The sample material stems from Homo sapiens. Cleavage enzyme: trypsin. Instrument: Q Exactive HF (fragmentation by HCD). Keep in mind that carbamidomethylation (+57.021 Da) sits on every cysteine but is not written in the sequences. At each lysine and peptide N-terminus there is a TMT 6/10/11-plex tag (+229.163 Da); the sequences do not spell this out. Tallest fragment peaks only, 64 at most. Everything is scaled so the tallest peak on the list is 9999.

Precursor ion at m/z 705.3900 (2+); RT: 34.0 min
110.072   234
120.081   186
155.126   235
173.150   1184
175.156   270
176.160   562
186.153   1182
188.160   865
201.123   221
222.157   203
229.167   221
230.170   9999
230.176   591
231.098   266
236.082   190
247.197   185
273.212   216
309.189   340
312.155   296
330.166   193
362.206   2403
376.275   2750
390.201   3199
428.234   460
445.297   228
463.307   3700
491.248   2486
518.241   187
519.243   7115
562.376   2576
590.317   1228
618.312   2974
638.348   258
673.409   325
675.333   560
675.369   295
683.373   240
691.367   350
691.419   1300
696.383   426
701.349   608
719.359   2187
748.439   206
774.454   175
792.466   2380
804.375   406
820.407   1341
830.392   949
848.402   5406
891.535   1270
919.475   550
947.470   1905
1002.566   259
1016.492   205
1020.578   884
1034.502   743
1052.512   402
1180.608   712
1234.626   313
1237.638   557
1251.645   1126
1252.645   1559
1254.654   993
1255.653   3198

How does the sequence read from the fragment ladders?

The precursor m/z of 705.3900 at charge 2+ translates to a neutral mass of 1408.765 Da.

y series, C-terminal end first, starting from the mass of water plus a proton (19.018):
y1 376.275: +357.257 = K(+229.16)
y2 463.307: +87.032 = S
y3 562.376: +99.069 = V
y4 691.419: +129.043 = E
y5 792.466: +101.047 = T
y6 891.535: +99.069 = V
y7 1020.578: +129.043 = E
Interval from the last y ion to the full peptide (MH+): 389.19 = C(+57.02) with the terminal +229.16

b ions in order from the N-terminus, measured from a proton (1.007):
b1 390.201: +389.194 = C(+57.02) with the terminal +229.16
b2 519.243: +129.042 = E
b3 618.312: +99.069 = V
b4 719.359: +101.047 = T
b5 848.402: +129.043 = E
b6 947.470: +99.068 = V
b7 1034.502: +87.032 = S
Gap between the last b ion and the whole peptide (MH+, less water): 357.26 = K(+229.16)

The peptide comes out as CEVTEVSK, calculated mass 1408.764 Da.

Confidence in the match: 99%
Marked peaks: 230.170 -> tag ion | 519.243 -> b2 | 848.402 -> b5 | 463.307 -> y2 | 390.201 -> b1 | 618.312 -> b3 | 376.275 -> y1 | 562.376 -> y3 | 491.248 -> a2 | 362.206 -> a1 | 792.466 -> y5 | 719.359 -> b4 | 947.470 -> b6 | 820.407 -> a5 | 691.419 -> y4 | 891.535 -> y6 | 590.317 -> a3 | 830.392 -> b5-H2O | 1020.578 -> y7 | 1034.502 -> b7 | 701.349 -> b4-H2O | 919.475 -> a6 | 696.383 -> parent-H2O²⁺ | 691.367 -> a4 | 673.409 -> y4-H2O | 312.155 -> int EVT-H2O | 231.098 -> int TE | 1002.566 -> y7-H2O | 445.297 -> y2-H2O | 201.123 -> int VT | 1016.492 -> b7-H2O | 330.166 -> int EVT | 774.454 -> y5-H2O